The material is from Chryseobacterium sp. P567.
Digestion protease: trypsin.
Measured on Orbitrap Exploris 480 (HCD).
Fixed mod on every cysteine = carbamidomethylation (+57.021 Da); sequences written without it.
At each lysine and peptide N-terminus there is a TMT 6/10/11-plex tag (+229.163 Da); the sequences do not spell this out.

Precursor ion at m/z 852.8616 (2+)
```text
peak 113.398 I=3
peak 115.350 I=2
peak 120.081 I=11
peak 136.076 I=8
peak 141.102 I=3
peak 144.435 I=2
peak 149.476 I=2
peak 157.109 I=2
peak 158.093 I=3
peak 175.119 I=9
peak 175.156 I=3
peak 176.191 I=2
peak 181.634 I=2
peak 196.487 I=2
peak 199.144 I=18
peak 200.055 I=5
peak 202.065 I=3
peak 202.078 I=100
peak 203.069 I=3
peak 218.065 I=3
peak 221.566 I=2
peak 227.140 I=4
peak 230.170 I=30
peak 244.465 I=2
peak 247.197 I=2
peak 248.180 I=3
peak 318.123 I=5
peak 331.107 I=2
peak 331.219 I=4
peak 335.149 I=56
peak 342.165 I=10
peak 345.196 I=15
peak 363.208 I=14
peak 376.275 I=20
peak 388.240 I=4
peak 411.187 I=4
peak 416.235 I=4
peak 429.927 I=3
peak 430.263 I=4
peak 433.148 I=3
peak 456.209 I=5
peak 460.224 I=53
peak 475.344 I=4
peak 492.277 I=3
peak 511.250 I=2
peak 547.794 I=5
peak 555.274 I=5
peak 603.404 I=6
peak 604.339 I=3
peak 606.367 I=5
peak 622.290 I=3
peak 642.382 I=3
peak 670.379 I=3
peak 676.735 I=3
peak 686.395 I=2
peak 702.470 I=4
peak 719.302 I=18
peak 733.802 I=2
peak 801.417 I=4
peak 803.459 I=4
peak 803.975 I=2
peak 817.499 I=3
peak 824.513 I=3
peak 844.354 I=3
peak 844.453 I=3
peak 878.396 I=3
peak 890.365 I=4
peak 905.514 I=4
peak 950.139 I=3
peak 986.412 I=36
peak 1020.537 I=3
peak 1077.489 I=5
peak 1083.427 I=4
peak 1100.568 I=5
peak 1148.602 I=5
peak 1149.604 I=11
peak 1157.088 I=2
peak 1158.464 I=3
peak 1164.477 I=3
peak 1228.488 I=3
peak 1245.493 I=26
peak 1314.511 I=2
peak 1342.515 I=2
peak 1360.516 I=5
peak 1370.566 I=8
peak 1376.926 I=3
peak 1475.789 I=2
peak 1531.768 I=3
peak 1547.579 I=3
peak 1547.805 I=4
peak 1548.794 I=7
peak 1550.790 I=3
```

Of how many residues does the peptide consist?
14 residues.

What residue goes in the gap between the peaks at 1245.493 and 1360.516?
Between the peaks lies a gap of 115.023, matching asparagine (N) with deamidation, for which the residue mass is 115.027.

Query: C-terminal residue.
R = arginine.

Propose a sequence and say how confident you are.
DN[Deamidated]SGN[Deamidated]GGGFAFDCR
Estimated probability: 0.99

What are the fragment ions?
120.08: imm(F)
157.11: y1-H2O
158.09: y1-NH3
175.12: y1
230.17: whole tag
318.12: y2-NH3
335.15: y2
345.20: b1
433.15: y3-NH3
460.22: b2
719.30: b5
890.37: b8
986.41: y9
1083.43: y10-H2O
1158.46: y11
1245.49: y12
1342.52: y13-H2O
1360.52: y13
1370.57: b12

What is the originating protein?
ATP-binding protein (EU348_17585, A0A411DRD4, Chryseobacterium indologenes), residues 19 to 32.

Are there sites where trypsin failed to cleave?
None.

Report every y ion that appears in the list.
y1, y2, y9, y11, y12 and y13.